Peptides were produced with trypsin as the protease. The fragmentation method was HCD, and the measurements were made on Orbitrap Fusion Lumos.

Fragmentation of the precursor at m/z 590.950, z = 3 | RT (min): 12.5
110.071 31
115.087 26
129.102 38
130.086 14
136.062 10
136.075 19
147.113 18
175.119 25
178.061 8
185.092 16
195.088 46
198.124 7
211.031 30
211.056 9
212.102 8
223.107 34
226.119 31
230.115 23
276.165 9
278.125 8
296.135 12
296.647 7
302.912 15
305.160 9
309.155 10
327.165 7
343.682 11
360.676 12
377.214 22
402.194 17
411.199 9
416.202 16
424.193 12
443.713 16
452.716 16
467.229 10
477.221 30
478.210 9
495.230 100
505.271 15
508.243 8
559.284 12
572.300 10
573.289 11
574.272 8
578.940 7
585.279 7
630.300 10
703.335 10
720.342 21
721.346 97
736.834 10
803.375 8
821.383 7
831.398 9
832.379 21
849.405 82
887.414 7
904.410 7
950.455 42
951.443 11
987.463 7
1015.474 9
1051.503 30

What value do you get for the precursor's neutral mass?
Neutral mass = 3 × (m/z − 1.00728) = 1769.828 Da.

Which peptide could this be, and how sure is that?
GHTQAPQTTQESQTTR
Est. probability: 99%
Next best: none found

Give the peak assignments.
175.119: y(1); 276.165: y(2); 377.214: y(3); 505.271: y(4); 721.346: y(6); 849.405: y(7); 950.455: y(8); 1051.503: y(9); 195.088: b(2); 296.135: b(3); 424.193: b(4); 495.230: b(5); 296.647: b(6) 2+; 720.342: b(7); 360.676: b(7) 2+; 821.383: b(8); 411.199: b(8) 2+; 703.335: y(6)-H2O; 831.398: y(7)-H2O; 832.379: y(7)-NH3; 416.202: y(7)-H2O 2+; 630.300: y(11)-NH3 2+; 278.125: b(3)-H2O; 477.221: b(5)-H2O; 574.272: b(6)-H2O; 803.375: b(8)-H2O; 402.194: b(8)-H2O 2+; 452.716: b(9)-H2O 2+; 585.279: p-NH3 3+; 198.124: internal PQ-CO; 212.102: internal TQ-H2O; 226.119: internal PQ; 230.115: internal TQ; 309.155: internal PQT-H2O; 327.165: internal PQT; 110.071: imm(H)

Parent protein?
Mucin-4 (MUC4, Q99102), residues 638 to 653.

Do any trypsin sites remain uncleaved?
Missed sites: 0.

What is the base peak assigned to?
m/z 495.230 is identified as b(5), representing the first 5 residues (GHTQA), charge 1+.